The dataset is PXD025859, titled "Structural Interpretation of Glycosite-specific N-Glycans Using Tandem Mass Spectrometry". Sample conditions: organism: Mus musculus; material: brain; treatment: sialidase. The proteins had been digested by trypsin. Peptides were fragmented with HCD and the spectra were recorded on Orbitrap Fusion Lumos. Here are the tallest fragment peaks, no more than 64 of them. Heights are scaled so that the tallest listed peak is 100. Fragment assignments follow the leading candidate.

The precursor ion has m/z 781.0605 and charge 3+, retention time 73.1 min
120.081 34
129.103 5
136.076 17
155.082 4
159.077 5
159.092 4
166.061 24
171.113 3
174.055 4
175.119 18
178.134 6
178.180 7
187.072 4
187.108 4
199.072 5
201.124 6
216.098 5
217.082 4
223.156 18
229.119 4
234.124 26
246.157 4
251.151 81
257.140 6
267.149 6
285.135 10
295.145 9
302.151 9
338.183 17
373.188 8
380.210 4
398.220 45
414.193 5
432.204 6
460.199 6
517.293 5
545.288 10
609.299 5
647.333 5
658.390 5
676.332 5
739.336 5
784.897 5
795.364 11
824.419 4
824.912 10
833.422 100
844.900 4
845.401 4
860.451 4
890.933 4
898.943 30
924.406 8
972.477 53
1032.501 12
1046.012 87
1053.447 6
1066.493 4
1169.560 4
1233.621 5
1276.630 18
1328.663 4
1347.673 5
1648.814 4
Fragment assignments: imm. F = 120.081 | imm. Y = 136.076 | internal PG = 155.082 | y1+ = 175.119 | internal SQ = 216.098 | a2+ = 223.156 | b2+ = 251.151 | internal HF-CO = 257.140 | internal FF-CO = 267.149 | internal HF = 285.135 | internal FF = 295.145 | internal PGF = 302.151 | y2+ = 338.183 | internal PGFA = 373.188 | b3-H2O+ = 380.210 | b3+ = 398.220 | internal HFF = 432.204 | a4+ = 517.293 | b4+ = 545.288 | y11++ = 647.333 | b5+ = 676.332 | y6+ = 739.336 | y14++ = 784.897 | y15-H2O++ = 824.419 | y15-NH3++ = 824.912 | y15++ = 833.422 | y16++ = 898.943 | y17++ = 972.477 | y18++ = 1046.012 | y9-NH3+ = 1066.493 | y11-NH3+ = 1276.630 | y12-NH3+ = 1347.673 | y15-NH3+ = 1648.814
Candidate: LHFFMPGFAPLTSRGSQQ[Deamidated]YR, probability 0.60; else LHFFMPGFAPLTSRGSQ[Deamidated]QYR, probability 0.30